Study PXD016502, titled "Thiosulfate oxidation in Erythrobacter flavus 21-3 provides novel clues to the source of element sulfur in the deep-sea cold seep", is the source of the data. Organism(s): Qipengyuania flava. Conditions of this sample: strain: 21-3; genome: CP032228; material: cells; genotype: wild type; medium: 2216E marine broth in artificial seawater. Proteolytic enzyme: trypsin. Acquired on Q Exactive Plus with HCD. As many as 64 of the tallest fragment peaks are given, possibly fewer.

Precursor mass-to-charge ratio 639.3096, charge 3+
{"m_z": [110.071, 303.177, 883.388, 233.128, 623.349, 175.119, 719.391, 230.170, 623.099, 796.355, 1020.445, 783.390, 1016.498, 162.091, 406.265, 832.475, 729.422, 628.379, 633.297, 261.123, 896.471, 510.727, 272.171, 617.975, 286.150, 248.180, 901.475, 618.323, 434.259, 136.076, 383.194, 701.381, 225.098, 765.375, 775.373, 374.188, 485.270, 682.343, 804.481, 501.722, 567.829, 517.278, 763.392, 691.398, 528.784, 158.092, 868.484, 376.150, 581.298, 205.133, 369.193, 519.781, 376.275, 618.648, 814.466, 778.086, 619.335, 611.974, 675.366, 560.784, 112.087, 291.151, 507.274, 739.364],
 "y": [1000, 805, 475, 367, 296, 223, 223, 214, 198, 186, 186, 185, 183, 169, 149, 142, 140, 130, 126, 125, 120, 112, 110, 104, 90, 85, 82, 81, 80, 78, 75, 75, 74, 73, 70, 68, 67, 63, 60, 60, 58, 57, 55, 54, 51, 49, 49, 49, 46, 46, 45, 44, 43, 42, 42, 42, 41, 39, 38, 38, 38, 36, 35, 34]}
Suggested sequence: (+229.16)-GFM(+15.99)TTIHSYTNDQR - 99%
Modified residues: a TMT 6/10/11-plex tag on the N-terminus and oxidation on M3; Formula: C79[13C]4H127N22[15N]O27S; Mass error: -1.4 ppm; Intensity explained: 61%; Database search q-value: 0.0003; Neutral mass: 1914.907 Da; Order not fixed by the main ion series: G1-F2, T10-D12
Peak annotations:
y1	175.119
y2	303.177
y5	633.297
y6	796.355
y7	883.388
y8	1020.445
y8^2	510.727
b2	434.259
b3	581.298
b4	682.343
b5	783.390
b6	896.471
b8^2	560.784
y1-NH3	158.092
y2-NH3	286.150
y8-H2O^2	501.722
b5-CH4SO	719.391
b5-H2O	765.375
b6-CH4SO	832.475
a2	406.265
a6	868.484
precursor-CH4SO^3	617.975
int HS	225.098
Imm-H	110.071
Imm-R-NH3	112.087
Imm-Y	136.076
whole tag	230.170